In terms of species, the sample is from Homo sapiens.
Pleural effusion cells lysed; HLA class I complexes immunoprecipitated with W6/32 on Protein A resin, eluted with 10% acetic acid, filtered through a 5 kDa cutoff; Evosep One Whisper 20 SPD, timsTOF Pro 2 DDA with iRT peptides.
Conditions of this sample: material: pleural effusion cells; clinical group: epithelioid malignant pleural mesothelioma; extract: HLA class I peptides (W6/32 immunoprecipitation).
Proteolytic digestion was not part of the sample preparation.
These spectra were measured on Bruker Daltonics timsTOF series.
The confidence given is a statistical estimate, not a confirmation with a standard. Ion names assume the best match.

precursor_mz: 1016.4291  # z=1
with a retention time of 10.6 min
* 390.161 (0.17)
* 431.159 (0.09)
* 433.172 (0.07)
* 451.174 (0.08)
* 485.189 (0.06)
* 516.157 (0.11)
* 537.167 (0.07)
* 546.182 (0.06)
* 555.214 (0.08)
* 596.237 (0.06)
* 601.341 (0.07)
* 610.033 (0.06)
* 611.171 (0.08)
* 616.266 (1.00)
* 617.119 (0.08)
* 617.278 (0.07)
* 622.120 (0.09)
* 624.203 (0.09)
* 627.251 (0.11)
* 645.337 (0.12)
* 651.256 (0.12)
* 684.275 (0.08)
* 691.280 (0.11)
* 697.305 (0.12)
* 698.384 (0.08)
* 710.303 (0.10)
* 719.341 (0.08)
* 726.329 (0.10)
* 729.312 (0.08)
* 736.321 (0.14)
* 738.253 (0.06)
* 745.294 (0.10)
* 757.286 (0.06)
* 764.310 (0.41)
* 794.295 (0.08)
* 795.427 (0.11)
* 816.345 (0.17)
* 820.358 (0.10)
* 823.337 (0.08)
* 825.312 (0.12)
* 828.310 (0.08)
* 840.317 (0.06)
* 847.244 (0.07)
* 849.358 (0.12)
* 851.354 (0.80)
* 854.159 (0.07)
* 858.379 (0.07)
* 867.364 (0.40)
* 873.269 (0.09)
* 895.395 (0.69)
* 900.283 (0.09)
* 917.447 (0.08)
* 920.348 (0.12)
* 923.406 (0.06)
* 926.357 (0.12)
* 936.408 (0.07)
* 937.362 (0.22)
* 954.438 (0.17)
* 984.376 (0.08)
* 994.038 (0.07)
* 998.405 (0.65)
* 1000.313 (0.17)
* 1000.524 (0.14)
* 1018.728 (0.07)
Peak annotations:
m/z 390.16: y3+
m/z 616.27: y5+
m/z 617.28: y5+ iso1
m/z 627.25: b6+
m/z 736.32: a7+
m/z 745.29: y6+
m/z 764.31: b7+
m/z 816.35: y7+
m/z 823.34: a8+
m/z 851.35: b8+
m/z 998.41: precursor-H2O+
Peptide call: AEAEPEHSF
Estimated probability: 0.99
Other contenders: none
Chemical formula: C44H61N11O17 | Calculated mass: 1015.4247 Da | Precursor mass error: -2.8 ppm | Matched intensity: 39% | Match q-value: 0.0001 | Protein match: Plectin (PLEC, Q15149) | Location: 2775-2783 | Species: Homo sapiens